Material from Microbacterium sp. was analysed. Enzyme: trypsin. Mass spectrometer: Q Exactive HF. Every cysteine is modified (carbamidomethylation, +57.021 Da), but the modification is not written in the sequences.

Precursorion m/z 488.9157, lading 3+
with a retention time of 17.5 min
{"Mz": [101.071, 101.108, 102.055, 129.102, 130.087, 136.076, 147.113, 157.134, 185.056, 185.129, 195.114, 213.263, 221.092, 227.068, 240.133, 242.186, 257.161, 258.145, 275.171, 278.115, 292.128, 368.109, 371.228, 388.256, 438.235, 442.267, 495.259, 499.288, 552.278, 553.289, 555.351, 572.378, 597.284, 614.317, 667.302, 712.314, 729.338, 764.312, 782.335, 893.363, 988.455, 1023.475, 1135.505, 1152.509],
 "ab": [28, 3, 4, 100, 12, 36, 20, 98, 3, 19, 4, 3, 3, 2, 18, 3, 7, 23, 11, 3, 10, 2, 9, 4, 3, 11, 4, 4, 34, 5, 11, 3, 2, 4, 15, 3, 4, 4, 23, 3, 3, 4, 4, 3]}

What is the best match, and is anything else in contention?
ALKELQDDGGYQK, 99%

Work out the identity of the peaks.
imm. Q (101.071), imm. K (101.108), imm. E (102.055), y1-H2O (129.102), y1-NH3 (130.087), imm. Y (136.076), y1 (147.113), a2 (157.134), b2 (185.129), internal GY (221.092), internal LK (242.186), y2-H2O (257.161), y2-NH3 (258.145), y2 (275.171), internal GGY (278.115), internal YQ (292.128), internal LKE (371.228), y3 (438.235), b4 (442.267), y4 (495.259), internal KELQ (499.288), y5 (552.278), b5 (555.351), y6 (667.302), y7 (782.335), y8-NH3 (893.363), y9 (1023.475), y10 (1152.509)

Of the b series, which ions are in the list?
b2, b4 and b5.

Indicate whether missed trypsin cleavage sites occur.
Total missed: 1 (after K3).

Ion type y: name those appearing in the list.
y1, y2, y3, y4, y5, y6, y7, y9 and y10.

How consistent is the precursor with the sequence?
Since the calculated m/z is 488.9158, the error works out to -0.2 ppm.